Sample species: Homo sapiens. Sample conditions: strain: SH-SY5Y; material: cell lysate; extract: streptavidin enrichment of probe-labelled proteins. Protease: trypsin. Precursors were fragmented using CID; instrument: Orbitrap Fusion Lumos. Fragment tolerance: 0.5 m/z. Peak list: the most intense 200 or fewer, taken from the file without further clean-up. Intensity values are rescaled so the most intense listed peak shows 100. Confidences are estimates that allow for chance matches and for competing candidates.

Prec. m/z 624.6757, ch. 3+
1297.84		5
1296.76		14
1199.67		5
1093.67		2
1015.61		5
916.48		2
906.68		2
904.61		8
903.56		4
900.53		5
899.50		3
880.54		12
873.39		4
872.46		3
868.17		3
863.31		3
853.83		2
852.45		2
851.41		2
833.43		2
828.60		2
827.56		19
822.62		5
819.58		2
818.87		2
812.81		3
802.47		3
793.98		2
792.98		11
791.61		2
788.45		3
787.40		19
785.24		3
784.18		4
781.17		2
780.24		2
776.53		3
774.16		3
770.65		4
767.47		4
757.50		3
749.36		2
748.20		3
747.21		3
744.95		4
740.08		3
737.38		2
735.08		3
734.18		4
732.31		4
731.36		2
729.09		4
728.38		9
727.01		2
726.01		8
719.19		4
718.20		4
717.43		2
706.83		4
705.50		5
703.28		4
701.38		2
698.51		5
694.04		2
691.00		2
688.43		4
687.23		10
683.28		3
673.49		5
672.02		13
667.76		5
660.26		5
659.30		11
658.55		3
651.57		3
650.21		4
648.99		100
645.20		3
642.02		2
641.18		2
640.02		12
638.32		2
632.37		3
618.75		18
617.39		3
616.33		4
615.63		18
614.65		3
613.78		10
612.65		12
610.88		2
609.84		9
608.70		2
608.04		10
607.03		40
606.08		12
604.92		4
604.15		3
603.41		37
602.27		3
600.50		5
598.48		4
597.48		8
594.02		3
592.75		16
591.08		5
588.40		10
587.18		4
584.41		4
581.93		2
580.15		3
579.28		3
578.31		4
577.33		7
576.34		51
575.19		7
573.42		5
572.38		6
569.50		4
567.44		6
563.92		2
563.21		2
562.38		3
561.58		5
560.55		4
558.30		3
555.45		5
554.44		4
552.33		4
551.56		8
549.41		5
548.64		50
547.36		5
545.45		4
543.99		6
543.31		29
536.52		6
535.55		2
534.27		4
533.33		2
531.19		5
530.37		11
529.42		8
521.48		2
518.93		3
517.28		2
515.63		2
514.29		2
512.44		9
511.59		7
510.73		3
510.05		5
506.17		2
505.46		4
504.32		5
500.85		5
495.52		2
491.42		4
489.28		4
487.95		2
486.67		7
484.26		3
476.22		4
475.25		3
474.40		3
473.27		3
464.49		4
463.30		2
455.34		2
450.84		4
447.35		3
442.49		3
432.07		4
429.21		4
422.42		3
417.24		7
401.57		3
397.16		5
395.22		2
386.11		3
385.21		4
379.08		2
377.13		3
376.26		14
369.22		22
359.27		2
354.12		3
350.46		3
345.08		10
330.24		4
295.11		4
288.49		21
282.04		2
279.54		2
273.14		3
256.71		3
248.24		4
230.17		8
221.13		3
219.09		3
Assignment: M(+15.99)AK(+229.16)PPSDIQEIELR, 99%
Mods: oxidation on M1 and a TMT 6/10/11-plex tag on K3
Chemical formula: C78[13C]4H139N20[15N]O26S
Mass error: +1.5 ppm
Bonds covered: 10 of 13
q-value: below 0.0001
From protein: Nesprin-2 (SYNE2, Q8WXH0)
Location: 6579-6592
Marked peaks:
y3	417.24
y4	530.37
y5	659.30
y6	787.40
y7	900.53
y8	1015.61
y10	1199.67
y11	1296.76
y11^2	648.99
y12^2	827.56
b2	219.09
b3	576.34
b4	673.49
b9^2	607.03
b10^2	672.02
b11^2	728.38
b12^2	792.98
y4-H2O	512.44
y11-H2O^2	640.02
a3	548.64
b3^2 or y2	288.49
prec-H2O^3	618.75
y4 13C	531.19
b3 13C	577.33
y5 13C	660.26
y6 13C	788.45
y11 13C	1297.84